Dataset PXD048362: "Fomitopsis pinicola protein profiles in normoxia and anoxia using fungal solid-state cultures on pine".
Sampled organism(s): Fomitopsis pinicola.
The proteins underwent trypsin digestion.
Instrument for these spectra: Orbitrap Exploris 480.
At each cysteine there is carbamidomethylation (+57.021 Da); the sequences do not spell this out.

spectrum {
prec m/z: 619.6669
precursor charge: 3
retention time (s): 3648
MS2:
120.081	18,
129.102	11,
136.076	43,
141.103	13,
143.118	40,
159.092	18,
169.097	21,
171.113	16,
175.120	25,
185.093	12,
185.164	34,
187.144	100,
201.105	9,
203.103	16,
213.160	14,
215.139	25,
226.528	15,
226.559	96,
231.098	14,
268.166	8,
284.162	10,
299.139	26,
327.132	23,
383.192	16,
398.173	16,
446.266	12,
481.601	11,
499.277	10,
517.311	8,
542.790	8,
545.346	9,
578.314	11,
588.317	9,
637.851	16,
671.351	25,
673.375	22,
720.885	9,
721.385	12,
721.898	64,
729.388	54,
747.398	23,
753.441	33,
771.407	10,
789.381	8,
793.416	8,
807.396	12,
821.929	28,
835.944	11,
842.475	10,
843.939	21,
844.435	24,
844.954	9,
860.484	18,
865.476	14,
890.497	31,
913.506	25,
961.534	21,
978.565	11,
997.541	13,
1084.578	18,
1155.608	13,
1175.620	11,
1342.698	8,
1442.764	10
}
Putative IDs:
1. TLTTVWASHLSDELKR | 0.99
Modifications: none
Formula: C82H133N23O26
Calculated mass: 1855.9792 Da
Error: -0.2 ppm
Intensity explained: 33%
Cleavages seen: 11 of 15
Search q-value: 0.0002
Peak annotations: y1 = 175.120, y4 = 545.346, y6 = 747.398, y7 = 860.484, y8 = 997.541, y8++ = 499.277, y9 = 1084.578, y9++ = 542.790, y10 = 1155.608, y10++ = 578.314, y11++ = 671.351, y12++ = 720.885, y13++ = 771.407, y14++ = 821.929, b2 = 215.139, y6-H2O = 729.388, y7-H2O = 842.475, a2 = 187.144, Imm-W = 159.092, y12++ isotope = 721.385